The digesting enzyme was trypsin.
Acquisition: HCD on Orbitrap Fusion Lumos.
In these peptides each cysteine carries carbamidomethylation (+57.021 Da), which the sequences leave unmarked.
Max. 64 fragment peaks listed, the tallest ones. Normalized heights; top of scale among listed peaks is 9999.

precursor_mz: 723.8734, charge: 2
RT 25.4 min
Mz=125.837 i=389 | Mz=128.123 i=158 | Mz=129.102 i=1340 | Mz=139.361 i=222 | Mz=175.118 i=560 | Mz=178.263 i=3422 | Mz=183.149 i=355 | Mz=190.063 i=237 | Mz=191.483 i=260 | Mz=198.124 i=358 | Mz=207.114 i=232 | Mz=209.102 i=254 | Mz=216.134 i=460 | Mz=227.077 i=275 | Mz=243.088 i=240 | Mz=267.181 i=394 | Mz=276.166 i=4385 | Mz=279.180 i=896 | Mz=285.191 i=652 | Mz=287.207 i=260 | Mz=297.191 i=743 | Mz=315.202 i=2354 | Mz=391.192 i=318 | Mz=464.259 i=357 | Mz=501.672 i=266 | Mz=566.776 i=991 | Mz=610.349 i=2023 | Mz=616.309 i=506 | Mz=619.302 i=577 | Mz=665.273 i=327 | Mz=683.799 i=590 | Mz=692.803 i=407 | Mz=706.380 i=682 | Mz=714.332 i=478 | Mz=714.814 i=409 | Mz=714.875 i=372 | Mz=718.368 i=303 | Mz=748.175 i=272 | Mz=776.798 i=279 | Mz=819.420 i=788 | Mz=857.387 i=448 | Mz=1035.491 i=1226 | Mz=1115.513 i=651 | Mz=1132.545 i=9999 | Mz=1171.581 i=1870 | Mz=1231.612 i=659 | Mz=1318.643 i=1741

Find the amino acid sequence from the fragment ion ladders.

Since the precursor at m/z 723.8734 has charge 2+, its neutral mass is 1445.732 Da.

y series from the C-terminal end, starting value H2O + H+ (19.018):
y1 175.118: +156.100 = R
y2 276.166: +101.048 = T
y3 391.192: +115.026 = D
y5 619.302: +228.110 = maybe D + L/I, or E + V, or M + P; order not shown
y6 718.368: +99.066 = V
y7 819.420: +101.052 = T
y9 1035.491: +216.071 = maybe D + T, or E + S; order not shown
y10 1132.545: +97.054 = P
y11 1231.612: +99.067 = V
y12 1318.643: +87.031 = S
Subtracting the last y ion from MH+: 128.10 = K

b series | from N-terminus | start H+ (1.007):
b2 216.134: +215.127 = maybe K + S; order not shown
b3 315.202: +99.068 = V
b 1171.581: +856.379 = a gap, left open
From the final b ion to the full peptide (MH+, water subtracted): 257.15 = maybe E + K, or R + T; order not shown

So far the sequence reads KSVP[216.071 Da]TV[228.110 Da]DTR, with masses in place of the unread parts.

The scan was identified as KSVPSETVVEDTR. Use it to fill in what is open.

216.071 Da is SE, whose residues add up to 216.075.
228.110 Da is VE, whose residues add up to 228.111.
Its calculated mass is 1445.736 Da, and the precursor gives 1445.732.

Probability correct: 0.99
Fragment ions: {"175.118": "y1", "198.124": "b2-H2O", "216.134": "b2", "276.166": "y2", "287.207": "a3", "297.191": "b3-H2O", "315.202": "b3", "391.192": "y3", "464.259": "b9 2+", "566.776": "y10 2+", "616.309": "y11 2+", "619.302": "y5", "718.368": "y6", "819.420": "y7", "1035.491": "y9", "1115.513": "y10-NH3", "1132.545": "y10", "1171.581": "b11", "1231.612": "y11", "1318.643": "y12"}